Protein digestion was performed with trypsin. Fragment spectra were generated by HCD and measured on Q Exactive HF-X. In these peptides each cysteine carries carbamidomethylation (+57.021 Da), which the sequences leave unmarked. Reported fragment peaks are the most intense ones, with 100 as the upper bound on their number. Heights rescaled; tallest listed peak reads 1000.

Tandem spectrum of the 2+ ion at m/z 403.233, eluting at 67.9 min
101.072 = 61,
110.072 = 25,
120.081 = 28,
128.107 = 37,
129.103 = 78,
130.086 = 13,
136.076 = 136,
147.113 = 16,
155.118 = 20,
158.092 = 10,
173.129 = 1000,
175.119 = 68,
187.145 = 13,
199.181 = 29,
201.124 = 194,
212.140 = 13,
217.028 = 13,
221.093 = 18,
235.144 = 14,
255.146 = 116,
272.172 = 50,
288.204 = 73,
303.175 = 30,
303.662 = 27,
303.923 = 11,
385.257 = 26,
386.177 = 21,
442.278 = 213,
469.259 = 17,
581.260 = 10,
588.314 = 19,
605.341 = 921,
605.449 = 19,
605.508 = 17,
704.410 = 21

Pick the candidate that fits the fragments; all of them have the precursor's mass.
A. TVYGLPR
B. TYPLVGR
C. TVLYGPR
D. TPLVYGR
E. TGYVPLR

The peptide is TVYGLPR (A). b and y ions matched in the spectrum: 8 for A, 2 for B, 6 for C, 2 for D and 4 for E.

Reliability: 98%
Labelled peaks: 136.076 imm. Y | 158.092 y1-NH3+ | 173.129 a2+ | 175.119 y1+ | 201.124 b2+ | 221.093 internal-YG | 255.146 y2-NH3+ | 272.172 y2+ | 303.175 y5++ | 385.257 y3+ | 442.278 y4+ | 588.314 y5-NH3+ | 605.341 y5+ | 704.410 y6+